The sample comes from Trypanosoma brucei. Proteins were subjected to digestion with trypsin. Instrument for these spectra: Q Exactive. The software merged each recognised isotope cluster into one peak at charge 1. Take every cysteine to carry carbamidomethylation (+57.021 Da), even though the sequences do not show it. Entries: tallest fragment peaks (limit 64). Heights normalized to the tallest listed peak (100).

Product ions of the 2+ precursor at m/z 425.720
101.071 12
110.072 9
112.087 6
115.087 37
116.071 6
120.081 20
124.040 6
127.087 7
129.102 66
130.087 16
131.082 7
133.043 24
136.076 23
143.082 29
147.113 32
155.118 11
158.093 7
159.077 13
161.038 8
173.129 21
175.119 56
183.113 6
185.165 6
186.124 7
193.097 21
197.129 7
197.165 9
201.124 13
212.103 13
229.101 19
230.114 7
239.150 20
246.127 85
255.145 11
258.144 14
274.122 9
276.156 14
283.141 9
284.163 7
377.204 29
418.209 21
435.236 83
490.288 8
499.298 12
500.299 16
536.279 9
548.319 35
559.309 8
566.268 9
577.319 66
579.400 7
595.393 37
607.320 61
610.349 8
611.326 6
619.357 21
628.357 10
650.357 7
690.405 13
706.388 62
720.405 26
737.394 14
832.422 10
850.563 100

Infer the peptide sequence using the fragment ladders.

The neutral mass of the precursor (m/z 425.720, 2+) is 849.425 Da.

Series: y; read from: C-terminus; start: water plus a proton (19.018):
y1 147.113: +128.095 = K
y2 276.156: +129.043 = E
y3 377.204: +101.048 = T
y4 490.288: +113.084 = L/I
y5 577.319: +87.031 = S
y6 690.405: +113.086 = L/I
Interval from the last y ion to the full peptide (MH+): 160.03 = C(+57.02)

So the match is CLSLTEK, and its mass works out to 849.427 Da. The ladders do not distinguish L from I.

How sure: confident, 99%
Fragment assignments: y1 at 147.11 | y2 at 276.16 | y3 at 377.20 | y4 at 490.29 | y5 at 577.32 | y6 at 690.41 | b2 at 274.12 | y1-H2O at 129.10 | y1-NH3 at 130.09 | y2-H2O at 258.14 | y5-H2O at 559.31 | a1 at 133.04 | a2 at 246.13